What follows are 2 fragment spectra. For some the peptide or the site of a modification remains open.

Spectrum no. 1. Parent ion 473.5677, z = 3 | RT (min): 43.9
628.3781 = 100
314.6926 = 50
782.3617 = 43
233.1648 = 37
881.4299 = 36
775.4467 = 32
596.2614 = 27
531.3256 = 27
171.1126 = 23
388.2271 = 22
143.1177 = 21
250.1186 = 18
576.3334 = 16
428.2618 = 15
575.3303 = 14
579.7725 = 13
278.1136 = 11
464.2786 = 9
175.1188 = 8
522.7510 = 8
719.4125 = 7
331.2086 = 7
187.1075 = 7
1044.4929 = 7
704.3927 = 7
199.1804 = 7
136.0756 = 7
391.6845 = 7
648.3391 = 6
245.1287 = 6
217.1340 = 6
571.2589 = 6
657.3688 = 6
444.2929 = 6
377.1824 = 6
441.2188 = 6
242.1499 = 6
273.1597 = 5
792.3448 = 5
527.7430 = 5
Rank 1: FINYVK(+58.01)NC(+57.02)FR
Chance of being right: 75%
Close rivals: something else, probability 25%
Peak annotations: 175.12: y1; 596.26: y4; 782.36: y5; 391.68: y5^2+; 881.43: y6; 441.22: y6^2+; 1044.49: y7; 522.75: y7^2+; 579.77: y8^2+; 571.26: y8-NH3^2+; 233.16: a2; 377.18: internal NYV; 136.08: immonium Y

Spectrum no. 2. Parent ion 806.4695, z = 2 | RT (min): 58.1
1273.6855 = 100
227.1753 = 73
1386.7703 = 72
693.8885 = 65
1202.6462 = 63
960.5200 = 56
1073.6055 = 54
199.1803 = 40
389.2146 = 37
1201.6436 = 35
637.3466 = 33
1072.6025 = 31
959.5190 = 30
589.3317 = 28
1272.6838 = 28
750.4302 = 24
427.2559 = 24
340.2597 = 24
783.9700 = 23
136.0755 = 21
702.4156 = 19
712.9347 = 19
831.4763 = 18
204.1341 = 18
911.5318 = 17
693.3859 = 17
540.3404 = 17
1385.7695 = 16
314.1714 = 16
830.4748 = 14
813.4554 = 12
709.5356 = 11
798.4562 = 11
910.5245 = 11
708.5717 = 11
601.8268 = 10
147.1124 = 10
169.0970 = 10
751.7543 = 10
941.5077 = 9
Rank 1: ILLAELEQLK(+72.02)GQGK
Chance of being right: 75%
Close rivals: something else, probability 25%
Peak annotations: 147.11: y1; 204.13: y2; 389.21: y4; 589.33: y5; 702.42: y6; 830.47: y7; 959.52: y8; 1072.60: y9; 1201.64: y10; 1272.68: y11; 1385.77: y12; 693.39: y12^2+; 227.18: b2; 340.26: b3; 540.34: b5; 910.52: b8; 813.46: y7-NH3; 941.51: y8-H2O; 199.18: a2; 314.17: internal LAE; 427.26: internal LLAE

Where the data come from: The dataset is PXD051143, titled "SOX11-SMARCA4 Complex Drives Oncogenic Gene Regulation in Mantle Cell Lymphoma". The sample analysed here came from Homo sapiens. Proteolytic enzyme: trypsin. Fragmentation was carried out by HCD, with Orbitrap Fusion Lumos as the instrument.